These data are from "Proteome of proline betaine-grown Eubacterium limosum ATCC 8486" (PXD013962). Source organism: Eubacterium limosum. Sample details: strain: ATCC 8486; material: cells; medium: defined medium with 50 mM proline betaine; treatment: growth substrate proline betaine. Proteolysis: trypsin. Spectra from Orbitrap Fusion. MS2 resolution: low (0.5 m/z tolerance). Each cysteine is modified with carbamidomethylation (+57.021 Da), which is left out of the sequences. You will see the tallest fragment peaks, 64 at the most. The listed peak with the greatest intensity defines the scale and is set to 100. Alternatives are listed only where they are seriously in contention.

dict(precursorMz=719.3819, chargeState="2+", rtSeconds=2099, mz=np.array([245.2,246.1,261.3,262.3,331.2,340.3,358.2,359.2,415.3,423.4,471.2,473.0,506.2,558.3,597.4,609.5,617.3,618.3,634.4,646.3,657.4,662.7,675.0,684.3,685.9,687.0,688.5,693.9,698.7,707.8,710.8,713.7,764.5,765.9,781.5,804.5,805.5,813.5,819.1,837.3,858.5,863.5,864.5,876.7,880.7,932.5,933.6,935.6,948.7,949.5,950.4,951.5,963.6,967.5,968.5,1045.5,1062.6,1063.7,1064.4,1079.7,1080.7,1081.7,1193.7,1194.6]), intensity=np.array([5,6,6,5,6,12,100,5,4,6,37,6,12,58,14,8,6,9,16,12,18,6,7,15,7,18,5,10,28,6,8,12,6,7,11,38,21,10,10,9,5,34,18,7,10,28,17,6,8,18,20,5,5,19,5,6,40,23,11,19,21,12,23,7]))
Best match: IMNFGAFVSLPGGK (confidence 99%)
Elemental formula: C67H104N16O17S | Precursor mass error: +0.4 ppm | Explained intensity: 68% | Protein's organism: Eubacterium limosum | Precursor neutral mass: 1436.749 Da
Fragment assignments: b2 245.2, y3 261.3, a3 331.2, y4 358.2, b3 359.2, y5 471.2, b4 506.2, y6 558.3, y12^2 597.4, b6-NH3 617.3, b6 634.4, y7 657.4, b7 781.5, y8 804.5, y8 M+1 805.5, y9-NH3 858.5, b8-NH3 863.5, b8-NH3 M+1 864.5, y10 932.5, y10 M+1 933.6, b9-H2O 949.5, b9-NH3 950.4, b9-NH3 M+1 951.5, b9 967.5, b9 M+1 968.5, b10-H2O or y11-NH3 1062.6, y11 1079.7, b10 1080.7, b10 M+1 1081.7, y12 1193.7, y12 M+1 1194.6